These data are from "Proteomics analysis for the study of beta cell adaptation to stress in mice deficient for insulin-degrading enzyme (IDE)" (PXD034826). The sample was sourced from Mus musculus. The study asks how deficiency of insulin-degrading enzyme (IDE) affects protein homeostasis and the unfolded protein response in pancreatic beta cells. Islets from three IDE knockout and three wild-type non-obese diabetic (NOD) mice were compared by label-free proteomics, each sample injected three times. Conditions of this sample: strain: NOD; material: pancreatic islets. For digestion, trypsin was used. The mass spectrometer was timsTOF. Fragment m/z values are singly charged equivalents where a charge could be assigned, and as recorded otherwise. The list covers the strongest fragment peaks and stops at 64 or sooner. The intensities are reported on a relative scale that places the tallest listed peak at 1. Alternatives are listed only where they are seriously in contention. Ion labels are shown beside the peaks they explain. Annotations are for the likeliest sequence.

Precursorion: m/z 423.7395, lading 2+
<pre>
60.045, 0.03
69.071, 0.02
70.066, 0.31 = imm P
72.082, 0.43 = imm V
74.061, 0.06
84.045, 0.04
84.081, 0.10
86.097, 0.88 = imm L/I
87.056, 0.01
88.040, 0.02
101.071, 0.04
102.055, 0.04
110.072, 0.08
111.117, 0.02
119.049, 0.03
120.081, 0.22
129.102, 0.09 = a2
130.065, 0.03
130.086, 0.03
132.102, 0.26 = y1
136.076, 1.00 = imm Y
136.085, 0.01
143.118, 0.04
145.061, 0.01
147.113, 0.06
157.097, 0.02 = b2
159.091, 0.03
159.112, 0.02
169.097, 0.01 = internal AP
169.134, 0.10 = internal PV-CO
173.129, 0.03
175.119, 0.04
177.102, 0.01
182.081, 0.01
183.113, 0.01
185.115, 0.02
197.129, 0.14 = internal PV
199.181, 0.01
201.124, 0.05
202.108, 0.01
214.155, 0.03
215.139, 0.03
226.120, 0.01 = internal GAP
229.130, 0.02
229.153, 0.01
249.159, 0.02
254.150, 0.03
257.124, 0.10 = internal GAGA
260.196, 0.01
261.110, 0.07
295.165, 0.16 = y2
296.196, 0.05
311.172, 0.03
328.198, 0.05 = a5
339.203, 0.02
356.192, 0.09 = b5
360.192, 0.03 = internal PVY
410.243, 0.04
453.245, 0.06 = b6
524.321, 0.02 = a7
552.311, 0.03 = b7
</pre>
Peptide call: VGAGAPVYL 45%
Precursor neutral mass: 845.464 Da